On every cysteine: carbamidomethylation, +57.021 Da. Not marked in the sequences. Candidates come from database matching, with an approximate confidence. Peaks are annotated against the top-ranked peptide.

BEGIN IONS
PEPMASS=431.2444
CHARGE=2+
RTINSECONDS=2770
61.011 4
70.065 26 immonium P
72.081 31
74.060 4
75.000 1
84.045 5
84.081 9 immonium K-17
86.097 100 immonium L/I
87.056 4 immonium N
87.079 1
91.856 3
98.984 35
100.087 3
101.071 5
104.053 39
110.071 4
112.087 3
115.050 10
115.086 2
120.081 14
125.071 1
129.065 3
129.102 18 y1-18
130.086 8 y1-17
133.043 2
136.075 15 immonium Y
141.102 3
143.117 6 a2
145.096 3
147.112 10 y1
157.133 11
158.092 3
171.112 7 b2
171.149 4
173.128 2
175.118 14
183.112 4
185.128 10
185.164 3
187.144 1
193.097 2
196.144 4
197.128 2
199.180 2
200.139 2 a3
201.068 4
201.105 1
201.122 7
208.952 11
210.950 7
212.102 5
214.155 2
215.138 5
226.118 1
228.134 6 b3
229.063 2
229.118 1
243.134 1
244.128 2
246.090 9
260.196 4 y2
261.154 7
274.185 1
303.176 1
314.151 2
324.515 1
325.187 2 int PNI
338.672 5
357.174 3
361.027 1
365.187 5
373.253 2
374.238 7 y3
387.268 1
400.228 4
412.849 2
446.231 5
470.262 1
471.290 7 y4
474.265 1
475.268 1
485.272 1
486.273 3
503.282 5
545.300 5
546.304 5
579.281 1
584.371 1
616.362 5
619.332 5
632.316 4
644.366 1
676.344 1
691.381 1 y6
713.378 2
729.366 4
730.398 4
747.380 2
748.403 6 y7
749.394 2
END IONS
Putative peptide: LGGYPNIK, high
Mods: none
Matched intensity: 38%
Bond coverage: 7 of 7
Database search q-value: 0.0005
Source protein: Putative zinc metalloproteinase YIL108W (YIL108W, P40483)
Taxon: Saccharomyces cerevisiae
Order taken from the database: none

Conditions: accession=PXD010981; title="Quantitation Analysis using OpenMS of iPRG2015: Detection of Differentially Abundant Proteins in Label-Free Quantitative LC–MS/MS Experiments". Derived from Saccharomyces cerevisiae. The proteins underwent trypsin digestion. MS2 spectra: HCD, acquired on Q Exactive.